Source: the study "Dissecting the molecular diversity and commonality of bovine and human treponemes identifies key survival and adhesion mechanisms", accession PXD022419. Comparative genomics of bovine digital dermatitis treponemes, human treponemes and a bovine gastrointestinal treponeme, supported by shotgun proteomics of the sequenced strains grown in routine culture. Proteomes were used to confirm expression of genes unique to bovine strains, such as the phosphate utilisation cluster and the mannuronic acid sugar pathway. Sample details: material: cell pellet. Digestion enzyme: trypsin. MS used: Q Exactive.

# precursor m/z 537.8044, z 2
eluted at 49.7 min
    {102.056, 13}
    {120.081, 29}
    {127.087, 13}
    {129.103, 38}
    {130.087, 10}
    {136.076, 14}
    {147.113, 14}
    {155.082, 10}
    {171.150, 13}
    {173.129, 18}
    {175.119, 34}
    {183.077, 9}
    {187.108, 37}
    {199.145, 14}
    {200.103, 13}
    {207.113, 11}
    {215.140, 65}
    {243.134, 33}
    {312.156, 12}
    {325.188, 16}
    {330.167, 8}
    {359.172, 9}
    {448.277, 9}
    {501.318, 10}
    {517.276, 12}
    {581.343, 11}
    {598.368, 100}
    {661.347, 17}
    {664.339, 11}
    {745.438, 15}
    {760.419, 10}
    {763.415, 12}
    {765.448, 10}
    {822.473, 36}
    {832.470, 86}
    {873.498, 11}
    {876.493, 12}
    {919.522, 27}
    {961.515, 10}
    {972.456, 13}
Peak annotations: 175.119 [y1], 501.318 [y4], 598.368 [y5], 745.438 [y6], 832.470 [y7], 961.515 [y8], 243.134 [b2], 330.167 [b3], 581.343 [y5-NH3], 312.156 [b3-H2O], 215.140 [a2], 325.188 [int PLN], 102.056 [immonium E], 120.081 [immonium F]
Assignment: LESFPLNVR
Confidence: 99%
Calculated monoisotopic mass: 1073.5869 Da
Error: +6.8 ppm
Matched intensity: 52%
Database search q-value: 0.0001
Precursor neutral mass: 1073.594 Da
Likely interfering peptide: VVLVFPSGTR (2+), giving 199.145 [b2], 517.276 [y5], 664.339 [y6], 763.415 [y7], 876.493 [y8]